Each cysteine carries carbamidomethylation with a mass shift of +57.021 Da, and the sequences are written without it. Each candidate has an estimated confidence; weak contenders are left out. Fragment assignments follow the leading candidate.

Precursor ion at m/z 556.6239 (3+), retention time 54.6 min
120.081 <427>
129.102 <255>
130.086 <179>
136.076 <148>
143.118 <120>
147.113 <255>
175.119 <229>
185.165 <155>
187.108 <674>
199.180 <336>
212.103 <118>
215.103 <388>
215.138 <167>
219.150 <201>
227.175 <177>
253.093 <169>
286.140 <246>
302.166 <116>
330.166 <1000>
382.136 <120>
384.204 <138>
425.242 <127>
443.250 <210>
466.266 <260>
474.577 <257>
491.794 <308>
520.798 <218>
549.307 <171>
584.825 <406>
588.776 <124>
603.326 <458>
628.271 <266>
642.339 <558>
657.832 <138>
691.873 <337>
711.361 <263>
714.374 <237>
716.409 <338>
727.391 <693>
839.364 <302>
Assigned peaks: 147.113 = y1 | 466.266 = y4 | 603.326 = y5 | 302.166 = y5++ | 716.409 = y6 | 520.798 = y9++ | 711.361 = y12++ | 474.577 = y12+++ | 384.204 = b3 | 628.271 = b5 | 839.364 = b7 | 129.102 = y1-H2O | 130.086 = y1-NH3 | 219.150 = a2 | 382.136 = internal HDE | 120.081 = immonium F | 136.076 = immonium Y
Possible peptides:
#1 VFHDEPNILHYGVK, 99%
Mods: none; Formula: C78H114N20O21; Calculated monoisotopic mass: 1666.8467 Da; Bond coverage: 8 of 13; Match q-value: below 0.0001; Source protein: Methionine aminopeptidase (map, A0A3G8M0G9); Residues: 189-202; Precursor neutral mass: 1666.850 Da

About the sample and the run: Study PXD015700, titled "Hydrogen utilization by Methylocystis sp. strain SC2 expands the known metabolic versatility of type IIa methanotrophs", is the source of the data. organism=Methylocystis hydrogenophila. Sample conditions: strain: SC2; material: cells. The digesting enzyme was trypsin. Spectra from Q Exactive.